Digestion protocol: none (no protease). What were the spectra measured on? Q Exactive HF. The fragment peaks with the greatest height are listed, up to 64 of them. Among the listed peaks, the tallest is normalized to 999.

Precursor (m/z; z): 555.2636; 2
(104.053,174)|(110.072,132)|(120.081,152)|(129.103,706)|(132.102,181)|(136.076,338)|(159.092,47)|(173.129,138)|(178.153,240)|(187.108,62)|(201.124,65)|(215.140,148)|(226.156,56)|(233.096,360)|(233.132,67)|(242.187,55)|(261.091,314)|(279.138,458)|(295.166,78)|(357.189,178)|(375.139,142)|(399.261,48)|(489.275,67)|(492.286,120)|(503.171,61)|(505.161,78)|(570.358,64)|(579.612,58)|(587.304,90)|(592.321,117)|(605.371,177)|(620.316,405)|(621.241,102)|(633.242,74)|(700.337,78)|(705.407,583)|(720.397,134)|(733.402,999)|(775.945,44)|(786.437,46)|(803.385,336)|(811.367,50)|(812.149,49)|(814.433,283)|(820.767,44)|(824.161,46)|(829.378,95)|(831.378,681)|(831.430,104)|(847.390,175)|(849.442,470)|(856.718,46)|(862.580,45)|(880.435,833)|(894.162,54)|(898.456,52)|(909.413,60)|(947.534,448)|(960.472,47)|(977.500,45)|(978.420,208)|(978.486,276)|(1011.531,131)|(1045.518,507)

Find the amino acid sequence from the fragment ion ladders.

Precursor at m/z 555.2636 and 2+, hence neutral mass 1108.513 Da.

The y series goes from the C-terminus, and its starting value is water plus a proton (19.018):
y1 132.102: +113.084 = L/I
y? 492.286: +360.184 = a gap, not read here
y? 605.371: +113.085 = L/I
y? 720.397: +115.026 = D
y? 849.442: +129.045 = E
y? 978.486: +129.044 = E
Whole peptide (MH+) minus the last y ion: 131.03 = M

b ions, from the N-terminus, starting at a proton (1.007):
b2 261.091: +260.084 = a gap that may be E + M (this step gives no order)
b4 505.161: +244.070 = a gap that may be D + E, or M(+15.99) + P (this step gives no order)
b? 847.390: +342.229 = a gap, not read here
Beyond the last b ion, up to the whole peptide (MH+, less water): 244.12 = a gap that may be F + P, or L/I + M (this step gives no order)

From b 847.390, y 492.286 and the neutral mass: 229.15 = a gap that may be K + T (this step gives no order)
From b 847.390, y 132.102 and the neutral mass: 131.04 = M

From these steps alone: MEEDL<gap 229.15>ML. L is written for L/I.

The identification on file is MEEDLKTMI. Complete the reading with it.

KT weighs 229.143, for the gap of 229.15.
Its calculated mass is 1108.514 Da, and the precursor gives 1108.513.

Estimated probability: 0.99
Peak assignments: imm(M) at 104.053, y1 at 132.102, a2 at 233.096, b2 at 261.091, y4 at 492.286, b4 at 505.161, y5 at 605.371, y6 at 720.397, b7-H2O at 829.378, y7-H2O at 831.430, b7 at 847.390, y7 at 849.442, y8-H2O at 960.472, y8 at 978.486